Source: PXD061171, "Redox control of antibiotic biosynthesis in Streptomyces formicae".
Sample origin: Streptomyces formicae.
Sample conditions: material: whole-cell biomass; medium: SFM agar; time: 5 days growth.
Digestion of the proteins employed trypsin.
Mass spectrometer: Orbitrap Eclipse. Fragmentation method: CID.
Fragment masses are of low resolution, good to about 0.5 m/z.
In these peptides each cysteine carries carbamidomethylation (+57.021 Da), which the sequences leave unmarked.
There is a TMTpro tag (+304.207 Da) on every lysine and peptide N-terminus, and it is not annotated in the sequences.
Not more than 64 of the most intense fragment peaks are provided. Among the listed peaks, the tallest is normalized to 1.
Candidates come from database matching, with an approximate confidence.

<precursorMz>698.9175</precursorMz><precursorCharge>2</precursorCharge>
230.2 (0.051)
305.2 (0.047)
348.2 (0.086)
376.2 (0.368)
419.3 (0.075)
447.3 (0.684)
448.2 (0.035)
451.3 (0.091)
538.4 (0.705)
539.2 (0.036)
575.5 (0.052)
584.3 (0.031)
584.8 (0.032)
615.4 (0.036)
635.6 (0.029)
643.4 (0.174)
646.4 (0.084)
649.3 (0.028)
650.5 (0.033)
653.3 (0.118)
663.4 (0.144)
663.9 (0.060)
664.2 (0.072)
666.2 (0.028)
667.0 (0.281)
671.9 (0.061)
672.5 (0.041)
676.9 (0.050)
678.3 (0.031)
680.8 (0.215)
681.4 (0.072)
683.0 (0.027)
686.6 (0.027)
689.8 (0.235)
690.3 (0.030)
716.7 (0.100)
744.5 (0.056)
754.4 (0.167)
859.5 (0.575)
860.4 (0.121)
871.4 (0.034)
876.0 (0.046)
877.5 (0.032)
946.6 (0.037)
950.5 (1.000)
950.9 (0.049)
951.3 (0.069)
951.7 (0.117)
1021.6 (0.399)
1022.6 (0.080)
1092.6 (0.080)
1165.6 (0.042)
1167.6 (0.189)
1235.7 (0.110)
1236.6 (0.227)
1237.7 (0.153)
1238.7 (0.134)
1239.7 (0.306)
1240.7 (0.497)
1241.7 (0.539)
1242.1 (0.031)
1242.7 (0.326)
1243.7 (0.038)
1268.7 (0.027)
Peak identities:
451.3	y1 +K
538.4	y2 +S
653.3	y3 +D
754.4	y4 +T
950.5	y6 +PV
1021.6	y7 +A
376.2	b1 +A
447.3	b2 +A
643.4	b4 +PV
744.5	b5 +T
859.5	b6 +D
946.6	b7 +S
348.2	a1
419.3	a2
689.8	p-H2O^2+
448.2	b2 M+1
539.2	y2 M+1
860.4	b6 M+1
1022.6	y7 M+1
Best candidate: AAPVTDSK 99%
Modifications: only the fixed ones | Calculated mass: 1395.8219 Da | Error: -1.0 ppm | Explained intensity: 52% | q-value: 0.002 | Peptide ends: one end was not made by the enzyme | Residues the ladder does not order: P3-V4